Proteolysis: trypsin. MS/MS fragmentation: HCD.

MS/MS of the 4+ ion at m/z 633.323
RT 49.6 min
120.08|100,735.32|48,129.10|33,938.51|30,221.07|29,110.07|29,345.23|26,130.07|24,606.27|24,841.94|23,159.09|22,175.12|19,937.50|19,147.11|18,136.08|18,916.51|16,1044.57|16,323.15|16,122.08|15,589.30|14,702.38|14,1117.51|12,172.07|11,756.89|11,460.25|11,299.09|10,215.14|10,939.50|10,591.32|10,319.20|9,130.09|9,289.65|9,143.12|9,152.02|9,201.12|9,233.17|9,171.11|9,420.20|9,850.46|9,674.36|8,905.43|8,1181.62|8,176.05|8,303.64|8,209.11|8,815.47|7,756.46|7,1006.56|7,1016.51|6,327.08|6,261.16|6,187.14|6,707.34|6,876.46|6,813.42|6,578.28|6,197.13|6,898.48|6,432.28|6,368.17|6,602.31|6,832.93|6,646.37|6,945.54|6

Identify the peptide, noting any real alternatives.
1) HAGGPWELGLTETHQTLIEN[+0.9840]GLR (confidence 0.99)

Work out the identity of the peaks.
[(110.07, "imm. H"), (143.12, "internal LG-CO"), (159.09, "imm. W"), (171.11, "internal LG"), (175.12, "y1"), (187.14, "internal LT-CO"), (197.13, "internal LT-H2O"), (209.11, "b2"), (215.14, "internal LT"), (303.64, "b6++"), (323.15, "b4"), (345.23, "y3"), (368.17, "b7++"), (420.20, "b5"), (460.25, "y4"), (578.28, "a6"), (589.30, "y5"), (591.32, "y10++"), (606.27, "b6"), (702.38, "y6"), (735.32, "b7"), (756.89, "y13++"), (813.42, "y14++"), (815.47, "y7"), (832.93, "y15-H2O++"), (841.94, "y15++"), (898.48, "y16++"), (905.43, "b9"), (916.51, "y8"), (1044.57, "y9"), (1181.62, "y10")]

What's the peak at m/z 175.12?
The peak at m/z 175.12 comes from y1, that is, the last residue (R), charge 1+.

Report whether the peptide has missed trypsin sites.
Missed cleavages: none.

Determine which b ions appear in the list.
b2, b4, b5, b6, b7 and b9.